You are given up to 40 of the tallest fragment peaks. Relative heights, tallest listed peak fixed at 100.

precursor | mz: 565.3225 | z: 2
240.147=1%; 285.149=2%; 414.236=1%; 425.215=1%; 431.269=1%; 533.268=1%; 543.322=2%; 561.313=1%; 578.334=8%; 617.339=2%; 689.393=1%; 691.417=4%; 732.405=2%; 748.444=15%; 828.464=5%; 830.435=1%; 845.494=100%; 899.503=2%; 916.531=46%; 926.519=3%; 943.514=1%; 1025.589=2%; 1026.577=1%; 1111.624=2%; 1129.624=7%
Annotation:
b3	285.149
b8(2+)	414.236
y3	431.269
internal-PGIFK	543.322
y4-NH3	561.313
y4	578.334
y5	691.417
y6	748.444
y7-NH3	828.464
y7	845.494
y8-NH3	899.503
y8	916.531
prec	1129.624
Rank 1: NVAPGIFKQR (confidence 0.99)
Elemental formula: C51H84N16O13; Calculated mass: 1128.6404 Da; Precursor mass error: -8.8 ppm; Cleavages seen: 7 of 9; Protein match: Ubiquitin carboxyl-terminal hydrolase 24 (USP24, Q9UPU5); Position in protein: 2358-2367; Order taken from the database: N1-V2, Q9-R10

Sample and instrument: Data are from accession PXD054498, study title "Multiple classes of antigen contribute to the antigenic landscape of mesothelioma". Species sampled: Homo sapiens. Conditions of this sample: material: pleural effusion cells; clinical group: epithelioid malignant pleural mesothelioma; extract: HLA class I peptides (W6/32 immunoprecipitation). Protease treatment was omitted before the peptides were measured. Measurements were performed with Bruker Daltonics timsTOF series as the instrument.